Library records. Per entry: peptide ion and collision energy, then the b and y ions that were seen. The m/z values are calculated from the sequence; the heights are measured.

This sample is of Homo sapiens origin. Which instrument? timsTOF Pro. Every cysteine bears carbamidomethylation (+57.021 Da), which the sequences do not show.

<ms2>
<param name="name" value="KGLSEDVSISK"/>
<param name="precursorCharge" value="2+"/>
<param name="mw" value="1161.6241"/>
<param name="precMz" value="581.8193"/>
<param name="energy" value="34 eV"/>
<mz_array>234.145 347.229 515.282 533.329 630.309 648.356 729.378 816.410 864.431 929.494 977.515 1016.526 1034.536</mz_array>
<intensity_array>0.96 0.71 0.91 0.78 0.71 0.46 0.64 0.33 1.00 0.75 0.51 0.32 0.12</intensity_array>
<label>"y2" "y3" "b5" "y5" "b6" "y6" "b7" "b8" "y8" "b9" "y9" "b10" "y10"</label>
</ms2>

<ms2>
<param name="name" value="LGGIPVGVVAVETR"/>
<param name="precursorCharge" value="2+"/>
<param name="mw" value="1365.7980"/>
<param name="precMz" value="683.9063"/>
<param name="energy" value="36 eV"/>
<mz_array>341.218 575.315 674.383 773.452 830.473 929.541 1026.594</mz_array>
<intensity_array>0.73 0.87 1.00 0.42 0.78 0.42 0.75</intensity_array>
<label>"b4" "y5" "y6" "y7" "y8" "y9" "y10"</label>
</ms2>

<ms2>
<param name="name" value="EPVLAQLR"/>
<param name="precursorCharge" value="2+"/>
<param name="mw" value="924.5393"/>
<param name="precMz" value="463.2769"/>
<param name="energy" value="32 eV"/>
<mz_array>288.203 416.262 487.299 600.383 699.451 796.504</mz_array>
<intensity_array>0.50 0.38 0.96 0.57 1.00 0.26</intensity_array>
<label>"y2" "y3" "y4" "y5" "y6" "y7"</label>
</ms2>

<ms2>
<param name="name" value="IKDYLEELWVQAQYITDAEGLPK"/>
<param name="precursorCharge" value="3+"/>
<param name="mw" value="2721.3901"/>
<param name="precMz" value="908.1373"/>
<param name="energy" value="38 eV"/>
<mz_array>244.166 357.213 357.250 414.271 614.351 633.361 645.342 709.372 717.367 729.378 744.890 762.403 808.920 830.425 943.509 946.993 1004.530 1106.573 1183.599 1190.609 1234.631 1289.678 1305.668 1433.727 1488.773</mz_array>
<intensity_array>1.00 0.54 0.25 0.84 0.37 0.27 0.16 0.75 0.46 0.57 0.44 0.71 0.66 0.92 0.27 0.90 0.59 0.55 0.62 0.20 0.50 0.66 0.58 0.08 0.43</intensity_array>
<label>"y2" "b3" "y3" "y4" "y6" "b5" "b10²⁺" "b11²⁺" "y13²⁺" "y7" "b12²⁺" "b6" "b13²⁺" "y8" "y9" "b15²⁺" "b8" "y10" "y20²⁺" "b9" "y11" "b10" "y12" "y13" "b12"</label>
</ms2>

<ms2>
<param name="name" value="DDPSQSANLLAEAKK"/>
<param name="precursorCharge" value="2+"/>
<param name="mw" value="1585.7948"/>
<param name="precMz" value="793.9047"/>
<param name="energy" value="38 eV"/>
<mz_array>328.114 475.287 543.205 546.325 630.237 659.409 772.493 815.317 886.536 928.401 957.573 1044.605 1112.522 1172.663 1259.695</mz_array>
<intensity_array>1.00 0.63 0.23 0.98 0.57 0.75 0.42 0.54 0.62 0.66 0.19 0.33 0.30 0.28 0.67</intensity_array>
<label>"b3" "y4" "b5" "y5" "b6" "y6" "y7" "b8" "y8" "b9" "y9" "y10" "b11" "y11" "y12"</label>
</ms2>

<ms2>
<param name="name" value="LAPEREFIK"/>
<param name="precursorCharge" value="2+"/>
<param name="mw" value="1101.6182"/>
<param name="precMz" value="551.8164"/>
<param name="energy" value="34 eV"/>
<mz_array>407.265 411.224 821.452 843.436 918.504 989.541</mz_array>
<intensity_array>0.82 0.68 0.62 1.00 0.84 0.77</intensity_array>
<label>"y3" "b4" "y6" "b7" "y7" "y8"</label>
</ms2>

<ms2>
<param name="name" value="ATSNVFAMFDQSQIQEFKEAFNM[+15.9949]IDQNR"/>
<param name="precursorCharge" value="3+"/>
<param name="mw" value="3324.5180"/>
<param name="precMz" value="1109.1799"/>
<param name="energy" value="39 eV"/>
<mz_array>527.243 620.304 645.331 691.330 691.341 822.381 969.450 1212.535 1252.579 1253.558 1353.618 1427.152 1427.626</mz_array>
<intensity_array>0.17 0.49 0.66 0.64 0.50 0.55 0.48 0.56 0.45 0.21 0.21 0.77 1.00</intensity_array>
<label>"y8²⁺" "b6" "y5" "y11²⁺" "b7" "b8" "b9" "b11" "y20²⁺" "y10" "y22²⁺" "y23²⁺" "b13"</label>
</ms2>

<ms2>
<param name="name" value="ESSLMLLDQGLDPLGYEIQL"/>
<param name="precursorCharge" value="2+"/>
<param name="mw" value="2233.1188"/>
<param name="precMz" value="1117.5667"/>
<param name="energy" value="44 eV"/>
<mz_array>661.323 665.350 774.407 889.434 932.509 1017.492 1074.514 1187.598 1217.641</mz_array>
<intensity_array>0.85 0.81 0.81 0.64 0.34 0.11 0.67 1.00 0.23</intensity_array>
<label>"b6" "y5" "b7" "b8" "y8" "b9" "b10" "b11" "y11"</label>
</ms2>

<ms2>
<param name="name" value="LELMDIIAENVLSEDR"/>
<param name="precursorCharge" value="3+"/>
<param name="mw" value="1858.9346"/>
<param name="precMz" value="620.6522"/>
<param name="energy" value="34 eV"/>
<mz_array>243.134 419.188 506.221 602.285 619.305 715.370 718.373 828.454 832.416 961.458 1032.496</mz_array>
<intensity_array>1.00 0.73 0.64 0.69 0.09 0.54 0.97 0.48 0.87 0.44 0.60</intensity_array>
<label>"b2" "y3" "y4" "b5" "y5" "b6" "y6" "b7" "y7" "y8" "y9"</label>
</ms2>